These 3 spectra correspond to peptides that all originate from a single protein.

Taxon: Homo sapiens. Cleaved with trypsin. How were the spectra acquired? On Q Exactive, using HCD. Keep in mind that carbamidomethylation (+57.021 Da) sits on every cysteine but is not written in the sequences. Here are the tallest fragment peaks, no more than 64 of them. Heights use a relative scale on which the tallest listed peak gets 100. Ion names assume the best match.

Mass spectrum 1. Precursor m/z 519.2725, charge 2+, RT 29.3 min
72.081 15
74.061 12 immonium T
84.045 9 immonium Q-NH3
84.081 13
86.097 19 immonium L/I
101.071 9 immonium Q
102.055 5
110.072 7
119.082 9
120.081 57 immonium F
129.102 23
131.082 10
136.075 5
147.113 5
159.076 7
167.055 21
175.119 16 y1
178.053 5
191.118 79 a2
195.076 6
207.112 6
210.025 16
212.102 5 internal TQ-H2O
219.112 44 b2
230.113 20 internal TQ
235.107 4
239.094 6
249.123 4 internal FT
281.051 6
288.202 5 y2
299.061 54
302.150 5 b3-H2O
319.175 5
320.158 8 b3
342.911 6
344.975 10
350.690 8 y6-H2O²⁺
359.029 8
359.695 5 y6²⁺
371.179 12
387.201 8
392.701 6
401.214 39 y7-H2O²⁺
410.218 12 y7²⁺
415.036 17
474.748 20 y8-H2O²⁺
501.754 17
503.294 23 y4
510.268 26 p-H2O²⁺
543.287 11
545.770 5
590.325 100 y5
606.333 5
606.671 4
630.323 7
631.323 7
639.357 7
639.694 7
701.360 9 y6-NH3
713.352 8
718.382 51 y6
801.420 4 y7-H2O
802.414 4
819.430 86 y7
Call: AFTQSSQLR
How sure: 0.99

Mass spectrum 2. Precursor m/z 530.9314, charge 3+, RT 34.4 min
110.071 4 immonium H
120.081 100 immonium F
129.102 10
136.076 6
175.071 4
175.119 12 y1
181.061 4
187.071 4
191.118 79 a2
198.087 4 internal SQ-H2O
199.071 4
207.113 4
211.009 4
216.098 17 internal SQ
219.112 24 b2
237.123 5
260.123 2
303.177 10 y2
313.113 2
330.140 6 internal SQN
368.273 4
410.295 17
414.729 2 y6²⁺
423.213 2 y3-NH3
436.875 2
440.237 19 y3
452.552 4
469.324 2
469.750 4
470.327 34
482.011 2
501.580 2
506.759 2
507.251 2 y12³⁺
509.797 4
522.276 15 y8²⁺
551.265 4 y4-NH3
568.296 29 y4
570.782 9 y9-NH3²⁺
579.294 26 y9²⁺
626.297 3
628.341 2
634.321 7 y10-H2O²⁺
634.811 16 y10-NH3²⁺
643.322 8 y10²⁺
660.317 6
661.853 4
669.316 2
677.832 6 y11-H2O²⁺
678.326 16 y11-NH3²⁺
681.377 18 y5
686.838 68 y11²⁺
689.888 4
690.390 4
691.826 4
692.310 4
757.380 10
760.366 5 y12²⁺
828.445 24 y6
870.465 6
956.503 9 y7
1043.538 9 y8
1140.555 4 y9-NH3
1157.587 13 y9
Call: AFSQNSQFIQHQR
How sure: 0.99

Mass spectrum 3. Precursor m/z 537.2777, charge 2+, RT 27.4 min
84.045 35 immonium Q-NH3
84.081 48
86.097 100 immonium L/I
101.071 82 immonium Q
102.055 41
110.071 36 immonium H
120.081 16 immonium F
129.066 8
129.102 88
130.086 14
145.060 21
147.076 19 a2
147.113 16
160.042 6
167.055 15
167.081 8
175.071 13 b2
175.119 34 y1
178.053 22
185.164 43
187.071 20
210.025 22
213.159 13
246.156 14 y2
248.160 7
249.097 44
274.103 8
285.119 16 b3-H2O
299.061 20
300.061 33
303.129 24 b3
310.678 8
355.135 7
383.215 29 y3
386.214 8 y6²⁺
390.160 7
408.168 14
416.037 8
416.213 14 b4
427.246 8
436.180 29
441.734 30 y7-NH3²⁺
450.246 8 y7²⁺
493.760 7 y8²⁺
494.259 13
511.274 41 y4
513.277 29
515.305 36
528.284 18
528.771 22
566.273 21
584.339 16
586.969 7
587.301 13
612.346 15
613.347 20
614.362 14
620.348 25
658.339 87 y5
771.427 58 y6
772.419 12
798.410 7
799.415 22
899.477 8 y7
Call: SSQLFQHAR
How sure: 0.99

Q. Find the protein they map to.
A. Zinc finger protein 383 (ZNF383, Q8NA42).

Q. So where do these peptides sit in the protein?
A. AFSQNSQFIQHQR (178-190), SSQLFQHAR (294-302), AFTQSSQLR (374-382).

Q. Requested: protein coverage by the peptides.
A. 31 of 475 amino acid residues (7%).